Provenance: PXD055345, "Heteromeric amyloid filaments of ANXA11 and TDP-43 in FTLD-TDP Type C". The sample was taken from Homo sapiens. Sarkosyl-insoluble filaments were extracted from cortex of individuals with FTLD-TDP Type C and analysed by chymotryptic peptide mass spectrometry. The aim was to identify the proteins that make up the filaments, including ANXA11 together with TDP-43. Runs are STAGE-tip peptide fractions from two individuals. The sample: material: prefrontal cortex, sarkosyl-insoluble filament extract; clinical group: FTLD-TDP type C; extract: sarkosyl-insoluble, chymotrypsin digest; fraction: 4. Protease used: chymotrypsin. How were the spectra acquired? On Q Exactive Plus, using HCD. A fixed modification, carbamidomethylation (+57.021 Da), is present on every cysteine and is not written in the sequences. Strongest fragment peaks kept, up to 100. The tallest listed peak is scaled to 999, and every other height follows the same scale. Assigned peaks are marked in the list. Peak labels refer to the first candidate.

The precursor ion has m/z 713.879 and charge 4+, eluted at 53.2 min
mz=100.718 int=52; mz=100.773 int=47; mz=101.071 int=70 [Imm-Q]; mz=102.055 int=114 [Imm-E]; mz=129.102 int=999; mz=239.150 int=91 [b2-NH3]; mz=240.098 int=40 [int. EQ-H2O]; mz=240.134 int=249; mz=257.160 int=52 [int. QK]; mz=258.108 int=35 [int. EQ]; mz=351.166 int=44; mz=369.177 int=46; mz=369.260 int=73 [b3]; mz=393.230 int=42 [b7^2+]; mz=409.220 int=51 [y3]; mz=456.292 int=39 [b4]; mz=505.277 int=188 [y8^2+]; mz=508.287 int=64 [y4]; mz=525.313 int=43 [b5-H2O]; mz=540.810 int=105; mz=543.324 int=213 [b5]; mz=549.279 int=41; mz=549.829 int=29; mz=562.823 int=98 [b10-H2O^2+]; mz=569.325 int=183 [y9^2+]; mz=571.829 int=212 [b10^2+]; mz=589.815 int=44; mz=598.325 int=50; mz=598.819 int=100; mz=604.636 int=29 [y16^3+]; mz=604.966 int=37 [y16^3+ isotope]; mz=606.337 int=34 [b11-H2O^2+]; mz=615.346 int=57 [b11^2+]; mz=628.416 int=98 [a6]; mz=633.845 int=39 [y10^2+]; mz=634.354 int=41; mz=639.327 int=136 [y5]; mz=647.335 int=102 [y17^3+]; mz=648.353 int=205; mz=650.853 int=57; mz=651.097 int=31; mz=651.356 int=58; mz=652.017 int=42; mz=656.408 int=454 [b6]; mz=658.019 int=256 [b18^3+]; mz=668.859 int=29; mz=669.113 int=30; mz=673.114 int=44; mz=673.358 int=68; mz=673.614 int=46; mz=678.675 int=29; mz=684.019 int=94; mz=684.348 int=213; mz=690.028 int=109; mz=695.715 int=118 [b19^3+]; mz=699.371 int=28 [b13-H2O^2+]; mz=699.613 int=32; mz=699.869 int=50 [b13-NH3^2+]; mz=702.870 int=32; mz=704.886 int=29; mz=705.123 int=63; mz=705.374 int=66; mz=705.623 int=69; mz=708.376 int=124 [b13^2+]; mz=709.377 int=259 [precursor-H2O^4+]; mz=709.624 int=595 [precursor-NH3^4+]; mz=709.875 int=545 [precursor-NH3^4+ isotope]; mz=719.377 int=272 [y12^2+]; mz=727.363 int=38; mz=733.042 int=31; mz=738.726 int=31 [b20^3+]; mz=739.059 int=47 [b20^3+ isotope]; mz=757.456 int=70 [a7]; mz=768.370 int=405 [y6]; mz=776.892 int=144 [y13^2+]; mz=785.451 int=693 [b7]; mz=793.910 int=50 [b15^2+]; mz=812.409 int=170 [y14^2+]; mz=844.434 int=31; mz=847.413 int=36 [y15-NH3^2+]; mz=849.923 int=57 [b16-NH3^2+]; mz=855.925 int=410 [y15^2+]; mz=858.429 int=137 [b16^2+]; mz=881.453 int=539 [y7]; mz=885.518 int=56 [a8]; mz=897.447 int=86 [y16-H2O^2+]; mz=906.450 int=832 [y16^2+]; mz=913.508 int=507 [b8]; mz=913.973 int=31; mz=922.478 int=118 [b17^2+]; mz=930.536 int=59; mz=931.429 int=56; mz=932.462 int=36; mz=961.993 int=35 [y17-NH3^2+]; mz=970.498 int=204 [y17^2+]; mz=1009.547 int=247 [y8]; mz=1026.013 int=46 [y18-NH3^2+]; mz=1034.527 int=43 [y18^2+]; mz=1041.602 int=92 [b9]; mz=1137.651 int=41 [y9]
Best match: RVISSIEQKTSADGNEKKIEMVRAY - 0.99
Molecular formula: C121H206N36O41S
Monoisotopic mass: 2851.4862 Da
Matched intensity: 74%
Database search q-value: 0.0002
Protein: 14-3-3 protein gamma (YWHAG, P61981)
Taxon: Homo sapiens